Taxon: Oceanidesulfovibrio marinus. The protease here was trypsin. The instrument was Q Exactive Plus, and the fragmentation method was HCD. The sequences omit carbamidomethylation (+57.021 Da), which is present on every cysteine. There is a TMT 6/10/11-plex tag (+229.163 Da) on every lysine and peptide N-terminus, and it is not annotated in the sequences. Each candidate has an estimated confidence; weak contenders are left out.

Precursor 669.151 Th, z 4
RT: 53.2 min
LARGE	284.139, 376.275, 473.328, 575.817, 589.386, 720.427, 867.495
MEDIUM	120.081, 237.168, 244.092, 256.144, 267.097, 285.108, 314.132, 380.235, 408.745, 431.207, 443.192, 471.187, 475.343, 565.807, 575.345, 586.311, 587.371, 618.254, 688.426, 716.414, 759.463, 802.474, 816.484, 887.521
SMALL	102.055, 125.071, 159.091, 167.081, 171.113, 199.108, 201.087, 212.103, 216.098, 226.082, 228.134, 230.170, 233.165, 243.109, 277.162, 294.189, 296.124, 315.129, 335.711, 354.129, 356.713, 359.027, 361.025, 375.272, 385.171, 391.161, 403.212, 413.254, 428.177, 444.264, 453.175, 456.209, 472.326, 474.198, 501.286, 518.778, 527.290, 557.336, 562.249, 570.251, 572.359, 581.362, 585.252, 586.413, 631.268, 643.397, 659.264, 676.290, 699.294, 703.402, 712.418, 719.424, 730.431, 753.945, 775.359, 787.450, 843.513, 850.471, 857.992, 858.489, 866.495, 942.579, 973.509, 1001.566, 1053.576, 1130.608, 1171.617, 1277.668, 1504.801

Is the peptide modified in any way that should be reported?
No.

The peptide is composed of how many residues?
Residues: 20.

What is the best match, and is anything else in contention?
ISNVSIVQPPTFPVEHILPK
Confidence: very strong

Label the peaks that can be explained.
102.06 E immonium
120.08 F immonium
230.17 cleaved tag
237.17 y(2)²⁺
376.28 y(1)
473.33 y(2)
572.36 y(8)-H2O²⁺
581.36 y(8)²⁺
586.41 y(3)
643.40 b(4)
712.42 b(5)-H2O
730.43 b(5)
753.95 y(11)²⁺
802.47 y(12)²⁺
843.51 b(6)
857.99 y(13)-NH3²⁺
866.50 y(13)²⁺
942.58 b(7)
Likely also present: MLTLAGANEFLNPTDAAENPK [z=4] - b(3) 575.35, y(3) 587.37, b(4) 688.43, y(4) 716.41, b(5) 759.46, y(5) 787.45, b(6) 816.48, y(6) 858.49, b(7) 887.52, y(7) 973.51, b(8) 1001.57, b(9) 1130.61, y(9) 1171.62, b(10) 1277.67, b(12) 1504.80